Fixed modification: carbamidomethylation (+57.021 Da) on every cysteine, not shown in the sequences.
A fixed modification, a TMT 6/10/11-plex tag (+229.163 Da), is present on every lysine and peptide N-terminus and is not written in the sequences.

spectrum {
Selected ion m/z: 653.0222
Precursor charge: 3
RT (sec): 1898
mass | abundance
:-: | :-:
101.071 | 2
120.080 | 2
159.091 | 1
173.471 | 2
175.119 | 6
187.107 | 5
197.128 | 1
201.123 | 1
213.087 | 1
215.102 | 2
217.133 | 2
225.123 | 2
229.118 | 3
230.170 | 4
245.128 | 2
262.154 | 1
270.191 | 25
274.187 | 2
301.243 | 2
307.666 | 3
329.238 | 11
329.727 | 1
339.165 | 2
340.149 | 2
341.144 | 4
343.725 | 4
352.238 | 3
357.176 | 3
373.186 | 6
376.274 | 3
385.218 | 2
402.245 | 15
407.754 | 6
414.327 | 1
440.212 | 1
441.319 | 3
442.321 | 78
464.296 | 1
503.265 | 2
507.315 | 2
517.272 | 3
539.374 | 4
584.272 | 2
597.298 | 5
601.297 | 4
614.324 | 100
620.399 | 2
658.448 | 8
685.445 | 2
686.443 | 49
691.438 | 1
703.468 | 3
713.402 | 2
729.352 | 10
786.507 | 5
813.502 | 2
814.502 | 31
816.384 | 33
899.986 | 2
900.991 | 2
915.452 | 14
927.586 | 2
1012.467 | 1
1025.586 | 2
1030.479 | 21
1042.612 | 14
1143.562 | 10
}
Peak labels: y1 +R (175.12); y2 +V (274.19); y3 +Q (402.25); y4 +D (517.27); y5 +P (614.32); y5++ (307.67); y6 +D (729.35); y7 +S (816.38); y8 +V (915.45); y9 +D (1030.48); y10 +L (1143.56); b1 +V (329.24); b2 +L (442.32); b3 +P (539.37); b4 +F (686.44); b5 +Q (814.50); b6 +L (927.59); b7 +D (1042.61); y3-NH3 (385.22); y5-NH3 (597.30); y9-H2O (1012.47); b7-NH3 (1025.59); a1 (301.24); a2 (414.33); a4 (658.45); a5 (786.51); VS internal (187.11); LD-CO internal (201.12); DP internal (213.09); DV internal (215.10); PF-CO internal (217.13); LD internal (229.12); PF internal (245.13); PDQ internal (341.14); QLD internal (357.18); PFQ internal (373.19); PDQV internal (440.21); PFQLD internal (601.30); imm. Q (101.07); imm. F (120.08); cleaved tag (230.17)
Match: VLPFQLDVSDPDQVR (very high)
Elemental formula: C85[13C]4H142N21[15N]O27; Explained intensity: 86%; Bond coverage: 14 of 14; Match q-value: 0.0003; Source protein: Major facilitator superfamily (MFS) profile domain-containing protein (CTHT_0033850, G0S5W4); Residues: 532-546; Species: Chaetomium thermophilum; Measured neutral mass: 1956.045 Da; Stretches of unproven order: none

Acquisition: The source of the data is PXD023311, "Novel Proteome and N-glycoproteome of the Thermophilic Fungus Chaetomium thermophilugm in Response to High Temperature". Sample source (organism): Thermochaetoides thermophila. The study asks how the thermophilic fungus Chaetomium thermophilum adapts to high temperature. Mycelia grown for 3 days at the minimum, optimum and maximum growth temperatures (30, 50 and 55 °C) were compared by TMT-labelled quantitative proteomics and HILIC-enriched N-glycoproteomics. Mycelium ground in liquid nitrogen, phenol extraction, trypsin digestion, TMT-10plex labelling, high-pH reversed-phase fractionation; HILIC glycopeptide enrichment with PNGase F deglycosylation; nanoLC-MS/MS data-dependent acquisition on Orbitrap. Conditions of this sample: strain: CGMCC 3.17990; material: mycelium; medium: CCM medium; time: 3 days growth; temperature: 30, 50 and 55 °C mixed in one TMT set; fraction: 18. Digestion enzyme: trypsin. Mass spectrometer Q Exactive Plus, fragmentation HCD.